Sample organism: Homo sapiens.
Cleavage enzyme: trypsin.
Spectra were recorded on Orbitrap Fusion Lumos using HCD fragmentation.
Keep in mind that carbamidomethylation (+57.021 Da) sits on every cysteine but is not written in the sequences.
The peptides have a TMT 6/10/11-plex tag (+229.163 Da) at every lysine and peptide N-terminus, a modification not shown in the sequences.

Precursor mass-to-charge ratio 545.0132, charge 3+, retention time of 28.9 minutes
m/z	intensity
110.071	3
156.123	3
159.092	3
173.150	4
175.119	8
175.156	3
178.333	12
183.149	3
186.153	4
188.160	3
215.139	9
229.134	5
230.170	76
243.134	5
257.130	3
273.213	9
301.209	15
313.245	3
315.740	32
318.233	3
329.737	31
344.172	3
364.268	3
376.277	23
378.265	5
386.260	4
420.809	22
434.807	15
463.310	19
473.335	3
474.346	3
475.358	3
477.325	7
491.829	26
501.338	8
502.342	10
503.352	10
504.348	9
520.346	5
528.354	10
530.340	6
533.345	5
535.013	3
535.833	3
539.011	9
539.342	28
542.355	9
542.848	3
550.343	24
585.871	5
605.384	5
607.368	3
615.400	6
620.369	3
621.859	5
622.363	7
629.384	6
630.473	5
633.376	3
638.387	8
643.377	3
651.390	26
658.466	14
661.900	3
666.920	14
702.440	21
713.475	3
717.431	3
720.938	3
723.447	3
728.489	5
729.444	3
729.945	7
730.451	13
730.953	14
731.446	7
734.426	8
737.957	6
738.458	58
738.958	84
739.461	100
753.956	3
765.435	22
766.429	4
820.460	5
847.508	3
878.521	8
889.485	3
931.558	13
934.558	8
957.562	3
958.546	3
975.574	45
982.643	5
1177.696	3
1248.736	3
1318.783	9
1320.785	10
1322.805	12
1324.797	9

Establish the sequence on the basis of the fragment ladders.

The precursor ion at m/z 545.0132 carries charge 3+, so its neutral mass is 1632.018 Da.

y fragments, read from the C-terminus, starting with one water and one proton (19.018):
y1 376.277: +357.259 = K(+229.16)
y2 463.310: +87.033 = S
y3 550.343: +87.033 = S
y4 651.390: +101.047 = T
y5 765.435: +114.045 = N
y6 878.521: +113.086 = L/I
y7 975.574: +97.053 = P
From the last y ion to the intact peptide (MH+): 657.45 = maybe A + K(+229.16), after taking off the terminal +229.16; order not shown

b ladder, read from the N-terminal end, beginning with a proton (1.007):
b1 301.209: +300.202 = A with the terminal +229.16
b2 658.466: +357.257 = K(+229.16)
b? 982.643: +324.177 = an unresolved gap

The peptide that matches is AKPLNTSSK, with a calculated mass of 1632.018 Da. The mass differences alone cannot distinguish L from I.

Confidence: 0.99
Identified fragments: {"230.170": "tag ion", "273.213": "a1", "301.209": "b1", "329.737": "b2(2+)", "376.277": "y1", "378.265": "b3(2+)", "434.807": "b4(2+)", "463.310": "y2", "491.829": "b5(2+)", "533.345": "b6-18(2+)", "539.011": "parent-18(3+)", "539.342": "parent-17(3+)", "542.355": "b6(2+)", "550.343": "y3", "585.871": "b7(2+)", "629.384": "b8(2+)", "630.473": "a2", "633.376": "y4-18", "651.390": "y4", "658.466": "b2", "666.920": "y8(2+)", "765.435": "y5", "878.521": "y6", "957.562": "y7-18", "958.546": "y7-17", "975.574": "y7", "982.643": "b5"}